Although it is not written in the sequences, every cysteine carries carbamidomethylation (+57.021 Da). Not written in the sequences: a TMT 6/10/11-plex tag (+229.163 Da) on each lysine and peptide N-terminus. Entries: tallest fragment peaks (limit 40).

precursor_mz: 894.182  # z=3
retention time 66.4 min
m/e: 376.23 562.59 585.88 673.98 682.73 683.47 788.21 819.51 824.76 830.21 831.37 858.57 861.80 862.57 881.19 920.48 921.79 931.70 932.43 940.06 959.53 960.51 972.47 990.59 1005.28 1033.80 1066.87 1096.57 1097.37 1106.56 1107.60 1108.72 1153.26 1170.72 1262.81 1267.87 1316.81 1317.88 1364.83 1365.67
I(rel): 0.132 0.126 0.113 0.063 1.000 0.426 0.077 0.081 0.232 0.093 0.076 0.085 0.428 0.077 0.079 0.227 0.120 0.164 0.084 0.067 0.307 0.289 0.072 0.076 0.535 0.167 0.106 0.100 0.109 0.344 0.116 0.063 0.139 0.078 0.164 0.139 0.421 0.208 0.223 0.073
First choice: LGLSMVEFPLPPHLTCAVIK (99%)
PTMs: only the fixed ones | Calculated mass: 2679.5262 Da | Matched intensity: 66% | Bond coverage: 10 of 19 | Observed mass: 2679.524 Da | Residues the ladder does not order: L1-E7, P9-L10, C16-V18
Interpreted peaks:
  376.23 y1
  819.51 y5
  920.48 y6
  1033.80 y7
  1170.72 y8
  585.88 y8^2
  1267.87 y9
  1364.83 y10
  682.73 y10^2
  788.21 y12^2
  861.80 y13^2
  959.53 b7
  1106.56 b8
  1316.81 b10
  824.76 b13^2
  881.19 b14^2
  931.70 b15^2
  1096.57 b18^2
  1153.26 b19^2
  673.98 y10-18^2
  1107.60 b8 isotope
  1317.88 b10 isotope
  1365.67 y10 isotope

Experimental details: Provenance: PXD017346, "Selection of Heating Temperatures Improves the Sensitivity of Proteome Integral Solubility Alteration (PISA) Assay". The sample comes from Homo sapiens. Recorded for this sample: material: cell line lysate. Proteolysis was carried out with trypsin. The instrument was Orbitrap Fusion, and the fragmentation method was CID. Fragment masses are of low resolution, good to about 0.5 m/z.